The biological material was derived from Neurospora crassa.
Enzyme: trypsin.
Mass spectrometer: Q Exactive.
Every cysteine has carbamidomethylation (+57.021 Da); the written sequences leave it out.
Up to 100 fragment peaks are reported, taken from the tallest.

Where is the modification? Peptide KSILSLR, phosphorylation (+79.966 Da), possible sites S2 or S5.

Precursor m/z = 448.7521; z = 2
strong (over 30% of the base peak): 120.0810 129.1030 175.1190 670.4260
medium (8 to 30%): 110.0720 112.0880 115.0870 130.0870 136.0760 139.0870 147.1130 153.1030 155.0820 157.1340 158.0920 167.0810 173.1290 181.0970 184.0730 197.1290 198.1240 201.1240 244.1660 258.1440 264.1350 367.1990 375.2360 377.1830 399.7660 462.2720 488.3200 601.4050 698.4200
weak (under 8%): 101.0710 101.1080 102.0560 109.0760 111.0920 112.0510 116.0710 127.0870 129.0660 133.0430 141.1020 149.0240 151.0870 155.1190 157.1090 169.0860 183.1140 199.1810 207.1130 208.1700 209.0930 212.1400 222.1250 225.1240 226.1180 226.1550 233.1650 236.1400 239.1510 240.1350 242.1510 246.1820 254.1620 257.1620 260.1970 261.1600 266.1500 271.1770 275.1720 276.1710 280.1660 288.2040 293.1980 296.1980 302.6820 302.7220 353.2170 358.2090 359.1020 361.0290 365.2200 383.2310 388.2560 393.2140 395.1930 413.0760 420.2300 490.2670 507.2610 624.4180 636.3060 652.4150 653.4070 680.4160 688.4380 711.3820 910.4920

Looking at y3 at 375.2360, y4 at 488.3200 and y5 at 601.4050, the match is with S2, not with S5. The modification is assigned to S2: KS(ph)ILSLR.

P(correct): 0.99
Peak assignments: 175.12 y1 | 288.20 y2 | 375.24 y3 | 488.32 y4 | 601.41 y5 | 157.11 y1-H2O | 158.09 y1-NH3 | 271.18 y2-NH3 | 358.21 y3-NH3 | 670.43 y6-H3PO4 | 198.12 b2-H3PO4 | 101.11 a1 | 399.77 precursor-H3PO4++ | 112.09 imm. R-NH3